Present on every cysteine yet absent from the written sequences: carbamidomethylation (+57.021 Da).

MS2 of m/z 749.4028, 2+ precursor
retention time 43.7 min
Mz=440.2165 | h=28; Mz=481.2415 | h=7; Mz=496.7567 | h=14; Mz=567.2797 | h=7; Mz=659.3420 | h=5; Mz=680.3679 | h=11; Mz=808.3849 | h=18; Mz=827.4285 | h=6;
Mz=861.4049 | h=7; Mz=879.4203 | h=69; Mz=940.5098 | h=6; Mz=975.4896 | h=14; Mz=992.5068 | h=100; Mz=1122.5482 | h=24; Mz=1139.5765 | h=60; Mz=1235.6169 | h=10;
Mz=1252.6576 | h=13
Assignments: 481.2415 = b5; 567.2797 = internal PAPTEA; 659.3420 = internal PTEALF; 808.3849 = b8; 861.4049 = b9-H2O; 879.4203 = b9; 992.5068 = b10; 1122.5482 = b11-NH3; 1139.5765 = b11; 1252.6576 = b12
Best hit: NPTPAPTEALFLLN [very likely, 90%]
Modifications: none
Theoretical neutral mass: 1496.7875 Da
Error: +2.4 ppm
Backbone bonds with an ion: 6 of 13
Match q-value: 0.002
Observed mass: 1496.791 Da
Cleavage: one end was not made by the enzyme

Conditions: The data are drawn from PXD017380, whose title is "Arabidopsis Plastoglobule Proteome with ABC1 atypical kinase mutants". Sample from Arabidopsis thaliana. The sample: strain: Col-0; time: 2.5 weeks growth; medium: soil, 16 hour photoperiod. Enzyme: trypsin. The data come from Q Exactive.